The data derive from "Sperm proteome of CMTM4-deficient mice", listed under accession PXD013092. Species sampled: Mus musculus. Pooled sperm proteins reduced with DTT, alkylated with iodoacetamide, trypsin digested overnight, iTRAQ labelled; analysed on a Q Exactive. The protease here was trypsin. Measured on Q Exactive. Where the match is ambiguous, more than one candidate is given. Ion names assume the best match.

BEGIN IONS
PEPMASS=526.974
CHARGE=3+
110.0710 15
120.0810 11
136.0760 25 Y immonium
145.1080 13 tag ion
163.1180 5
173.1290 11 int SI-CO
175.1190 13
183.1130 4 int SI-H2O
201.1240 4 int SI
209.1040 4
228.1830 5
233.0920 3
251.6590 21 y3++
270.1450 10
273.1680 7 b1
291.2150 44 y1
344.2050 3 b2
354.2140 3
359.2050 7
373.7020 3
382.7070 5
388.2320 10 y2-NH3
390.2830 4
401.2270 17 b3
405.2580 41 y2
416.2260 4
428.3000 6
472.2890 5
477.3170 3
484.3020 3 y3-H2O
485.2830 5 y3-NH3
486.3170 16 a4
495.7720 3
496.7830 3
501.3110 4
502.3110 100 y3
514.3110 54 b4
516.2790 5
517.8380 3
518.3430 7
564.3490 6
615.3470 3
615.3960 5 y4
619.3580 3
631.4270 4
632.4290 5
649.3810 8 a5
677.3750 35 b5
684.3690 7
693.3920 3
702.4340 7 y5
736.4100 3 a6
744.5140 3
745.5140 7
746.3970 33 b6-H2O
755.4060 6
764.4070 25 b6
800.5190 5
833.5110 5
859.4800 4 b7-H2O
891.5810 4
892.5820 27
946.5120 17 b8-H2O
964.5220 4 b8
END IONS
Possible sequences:
* [+144.1021]-QAGLYSISLPNK[+144.1021]	0.99
Molecular formula: C66[13C]6H119N17[15N]2O20 | Monoisotopic mass: 1577.9021 Da | Explained intensity: 71% | Bonds covered: 11 of 11 | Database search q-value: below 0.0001 | From protein: Very-long-chain (3R)-3-hydroxyacyl-CoA dehydratase 2 (Hacd2, Q9D3B1) | Species: Mus musculus | Neutral mass: 1577.900 Da | Stretches of unproven order: none